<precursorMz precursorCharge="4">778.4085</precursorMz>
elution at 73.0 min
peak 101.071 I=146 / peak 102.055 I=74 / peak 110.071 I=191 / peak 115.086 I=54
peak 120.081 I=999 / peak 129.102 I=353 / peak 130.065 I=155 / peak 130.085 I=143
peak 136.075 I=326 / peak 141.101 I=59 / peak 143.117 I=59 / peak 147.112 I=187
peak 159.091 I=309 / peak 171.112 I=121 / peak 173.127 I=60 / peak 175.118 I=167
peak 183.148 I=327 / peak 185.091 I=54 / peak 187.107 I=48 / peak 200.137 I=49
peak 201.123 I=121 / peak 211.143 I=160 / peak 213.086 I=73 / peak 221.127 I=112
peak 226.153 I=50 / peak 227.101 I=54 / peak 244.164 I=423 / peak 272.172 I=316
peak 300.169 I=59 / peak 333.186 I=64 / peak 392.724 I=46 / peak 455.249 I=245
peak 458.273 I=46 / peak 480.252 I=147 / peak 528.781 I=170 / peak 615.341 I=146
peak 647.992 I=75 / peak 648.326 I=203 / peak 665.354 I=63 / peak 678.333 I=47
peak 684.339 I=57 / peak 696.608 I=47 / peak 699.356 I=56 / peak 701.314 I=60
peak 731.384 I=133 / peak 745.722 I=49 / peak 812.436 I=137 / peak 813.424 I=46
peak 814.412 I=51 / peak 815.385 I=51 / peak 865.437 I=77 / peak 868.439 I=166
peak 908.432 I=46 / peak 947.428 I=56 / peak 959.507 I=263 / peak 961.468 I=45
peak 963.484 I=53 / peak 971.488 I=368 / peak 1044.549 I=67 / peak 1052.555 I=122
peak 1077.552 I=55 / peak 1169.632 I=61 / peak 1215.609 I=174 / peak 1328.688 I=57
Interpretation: KHQGTLFFPLPDGTGWLYALHGTSELPK 0.90
Molecular formula: C147H216N36O39
Monoisotopic mass: 3109.6025 Da
Error: +0.8 ppm
Backbone bonds with an ion: 13 of 27
From protein: Hydrocephalus-inducing protein homolog (HYDIN, Q4G0P3)
Species: Homo sapiens
Neutral mass: 3109.605 Da
Fragment matches:
147.112,y1 +K
244.164,y2 +P
731.384,y7
868.439,y8 +H
1052.555,y10 +AL
1215.609,y11 +Y
1328.688,y12 +L
865.437,y16 2+
971.488,y18 2+ +PD
647.992,y18 3+
665.354,b6
333.186,b6 2+
812.436,b7 +F
959.507,b8 +F
480.252,b8 2+
528.781,b9 2+ +P
1169.632,b10 +L
129.102,y1-H2O
130.085,y1-NH3
226.153,y2-H2O
183.148,internal-PL-CO
185.091,internal-PD-CO
211.143,internal-PL
213.086,internal-PD
272.172,internal-WL-CO
300.169,internal-WL
101.071,Q immonium
102.055,E immonium
110.071,H immonium
120.081,F immonium
136.075,Y immonium
159.091,W immonium

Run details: This one is from Homo sapiens. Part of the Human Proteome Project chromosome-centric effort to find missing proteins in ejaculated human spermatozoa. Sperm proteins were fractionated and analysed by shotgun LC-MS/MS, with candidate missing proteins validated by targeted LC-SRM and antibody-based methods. The proteins were cleaved with trypsin. Fragment ions were generated by HCD.